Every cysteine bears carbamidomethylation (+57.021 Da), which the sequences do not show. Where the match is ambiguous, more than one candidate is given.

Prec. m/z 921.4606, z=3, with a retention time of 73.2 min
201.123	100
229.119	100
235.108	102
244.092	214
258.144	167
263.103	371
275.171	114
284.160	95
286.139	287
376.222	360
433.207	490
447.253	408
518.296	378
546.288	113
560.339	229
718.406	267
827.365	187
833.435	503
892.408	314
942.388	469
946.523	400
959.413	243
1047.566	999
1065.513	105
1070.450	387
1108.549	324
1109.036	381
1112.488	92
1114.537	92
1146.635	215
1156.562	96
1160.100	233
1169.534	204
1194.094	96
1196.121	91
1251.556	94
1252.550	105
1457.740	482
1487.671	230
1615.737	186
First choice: FDLGLPNRDQTDDQVTIDSALATQK with an M+1 precursor
Match probability: 90%
Molecular formula: C117H189N33O44
Calculated mass: 2760.3566 Da
Matched intensity: 64%
Cleavages seen: 14 of 24
From protein: Isocitrate dehydrogenase [NADP], mitochondrial (IDH2, P48735)
Protein's organism: Homo sapiens
Neutral mass: 2761.360 Da (M+1 peak)
Residues the ladder does not order: F1-D2, L3-G4, P6-Q10, T11-D13, S19-A20, Q24-K25
Identified fragments: int(VT) at 201.123 | int(DL) at 229.119 | a2 at 235.108 | int(DQ) at 244.092 | y2-NH3 at 258.144 | b2 at 263.103 | y2 at 275.171 | int(DLG) at 286.139 | y3 at 376.222 | b4 at 433.207 | y4 at 447.253 | a5 at 518.296 | b5 at 546.288 | y5 at 560.339 | y7 at 718.406 | y8 at 833.435 | y9 at 946.523 | y10 at 1047.566 | y20++ at 1108.549 | y11 at 1146.635 | b10 at 1156.562 | b13 at 1487.671 | b14 at 1615.737

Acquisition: Sample origin: Homo sapiens. Sample conditions: clinical group: rheumatoid arthritis; material: CD4+ T cells; method: LC-MS/MS Q Exactive. Fragmentation = HCD.